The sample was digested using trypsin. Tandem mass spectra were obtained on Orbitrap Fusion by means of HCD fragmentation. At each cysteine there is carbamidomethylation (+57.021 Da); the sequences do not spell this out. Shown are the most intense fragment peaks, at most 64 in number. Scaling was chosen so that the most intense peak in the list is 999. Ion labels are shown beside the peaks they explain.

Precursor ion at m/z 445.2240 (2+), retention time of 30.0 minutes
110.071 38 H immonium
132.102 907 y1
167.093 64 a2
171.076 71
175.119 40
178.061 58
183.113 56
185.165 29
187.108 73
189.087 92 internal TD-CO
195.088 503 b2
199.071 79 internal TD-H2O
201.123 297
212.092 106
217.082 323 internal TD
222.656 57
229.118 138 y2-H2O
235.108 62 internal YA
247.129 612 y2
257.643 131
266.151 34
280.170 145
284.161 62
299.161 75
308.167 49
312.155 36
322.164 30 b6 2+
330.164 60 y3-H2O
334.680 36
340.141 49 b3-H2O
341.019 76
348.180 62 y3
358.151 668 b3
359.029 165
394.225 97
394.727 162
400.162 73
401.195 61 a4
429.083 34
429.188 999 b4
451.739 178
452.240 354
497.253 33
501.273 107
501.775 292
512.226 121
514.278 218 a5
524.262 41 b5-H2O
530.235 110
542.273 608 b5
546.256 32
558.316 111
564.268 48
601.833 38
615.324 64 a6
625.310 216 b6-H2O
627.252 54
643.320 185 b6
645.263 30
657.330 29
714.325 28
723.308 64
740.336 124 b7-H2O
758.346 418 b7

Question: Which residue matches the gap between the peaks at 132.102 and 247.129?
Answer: The spacing comes out at 115.027. That corresponds to aspartate (D), residue mass 115.027.

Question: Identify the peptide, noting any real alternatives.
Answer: GHYAITDL (99%)